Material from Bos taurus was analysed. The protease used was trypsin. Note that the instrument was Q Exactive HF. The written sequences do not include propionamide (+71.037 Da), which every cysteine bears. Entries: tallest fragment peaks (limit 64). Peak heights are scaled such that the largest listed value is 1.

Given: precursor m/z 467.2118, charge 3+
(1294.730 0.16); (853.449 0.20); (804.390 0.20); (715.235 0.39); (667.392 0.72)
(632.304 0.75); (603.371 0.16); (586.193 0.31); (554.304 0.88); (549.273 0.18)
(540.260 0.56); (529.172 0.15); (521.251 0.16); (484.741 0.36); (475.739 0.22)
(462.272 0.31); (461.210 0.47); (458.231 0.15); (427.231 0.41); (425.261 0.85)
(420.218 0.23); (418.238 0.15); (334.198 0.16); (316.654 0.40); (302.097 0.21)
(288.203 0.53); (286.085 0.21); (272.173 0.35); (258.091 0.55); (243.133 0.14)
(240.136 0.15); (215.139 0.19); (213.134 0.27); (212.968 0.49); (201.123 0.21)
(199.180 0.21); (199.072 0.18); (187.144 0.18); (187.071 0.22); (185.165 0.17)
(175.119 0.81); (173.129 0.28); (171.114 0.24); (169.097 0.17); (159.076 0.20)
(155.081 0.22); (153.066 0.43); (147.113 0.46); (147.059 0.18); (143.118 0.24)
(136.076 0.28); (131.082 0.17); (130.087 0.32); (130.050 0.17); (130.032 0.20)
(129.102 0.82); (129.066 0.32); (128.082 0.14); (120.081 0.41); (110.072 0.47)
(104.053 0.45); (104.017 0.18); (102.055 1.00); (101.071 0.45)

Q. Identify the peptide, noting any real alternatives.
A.
1. QCEDGELEHLR (confidence 0.99)

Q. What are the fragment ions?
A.
101.071: a1
102.055: imm. E
110.072: imm. H
159.076: int(GE-28)
175.119: y1
187.071: int(GE)
213.134: y3^2
215.139: int(EL-28)
243.133: int(EL)
286.085: b2-17
288.203: y2
302.097: int(EDG)
334.198: y5^2
425.261: y3
427.231: y7^2
461.210: prec-18^3
475.739: y8-18^2
484.741: y8^2
529.172: b4-18
540.260: y9-18^2
549.273: y9^2
554.304: y4
586.193: b5-18
667.392: y5
715.235: b6-18
853.449: y7

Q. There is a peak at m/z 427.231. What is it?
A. m/z: 427.231 | Ion: y7^2 | Description: the last 7 residues (GELEHLR), charge 2+

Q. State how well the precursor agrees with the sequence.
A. -4.4 ppm, based on a calculated m/z of 467.2139.